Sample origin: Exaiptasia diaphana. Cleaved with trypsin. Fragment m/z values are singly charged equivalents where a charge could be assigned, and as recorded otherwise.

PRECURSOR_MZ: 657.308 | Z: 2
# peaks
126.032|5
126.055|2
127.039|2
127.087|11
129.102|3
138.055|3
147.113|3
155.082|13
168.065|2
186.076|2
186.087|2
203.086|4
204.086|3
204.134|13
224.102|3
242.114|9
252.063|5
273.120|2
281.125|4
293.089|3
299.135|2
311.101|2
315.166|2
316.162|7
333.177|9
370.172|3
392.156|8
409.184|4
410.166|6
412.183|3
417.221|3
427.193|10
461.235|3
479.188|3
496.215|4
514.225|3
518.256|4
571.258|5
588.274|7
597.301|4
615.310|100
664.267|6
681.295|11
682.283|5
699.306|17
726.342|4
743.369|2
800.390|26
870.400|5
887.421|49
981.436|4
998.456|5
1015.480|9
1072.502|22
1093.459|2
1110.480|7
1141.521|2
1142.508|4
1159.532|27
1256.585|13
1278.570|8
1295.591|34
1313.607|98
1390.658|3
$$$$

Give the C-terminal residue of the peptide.
The residue is lysine (K).

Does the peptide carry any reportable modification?
No, there is none to report.

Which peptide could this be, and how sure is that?
GPSGQSGQPGQEGK
How sure: 0.99

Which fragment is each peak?
y_6+: 615.310
p+: 1313.607
y_9+: 887.421
y_12+: 1159.532
y_8+: 800.390
y_11+: 1072.502
b_8+: 699.306
y_2+: 204.134
b_2+: 155.082
y_13+: 1256.585
a_2+: 127.087
b_8-H2O+: 681.295
b_5+: 427.193
y_3+: 333.177
y_10+: 1015.480
b_3+: 242.114
b_12+: 1110.480
b_5-NH3+: 410.166
y_10-NH3+: 998.456
b_8-NH3+: 682.283
y_9-NH3+: 870.400
y_6-H2O+: 597.301
b_11+: 981.436
b_6-H2O+: 496.215
y_7-NH3+: 726.342
y_5+: 518.256
b_5-H2O+: 409.184
y_12-NH3+: 1142.508
b_4-H2O+: 281.125
y_1-H2O+: 129.102
y_1+: 147.113
b_6+: 514.225
int PGQE: 412.183
int PSGQ: 370.172
y_4+: 461.235
b_3-H2O+: 224.102
b_4+: 299.135
int SGQ: 273.120
y_3-H2O+: 315.166
int GQ: 186.087
b_12-NH3+: 1093.459
y_7+: 743.369
y_12-H2O+: 1141.521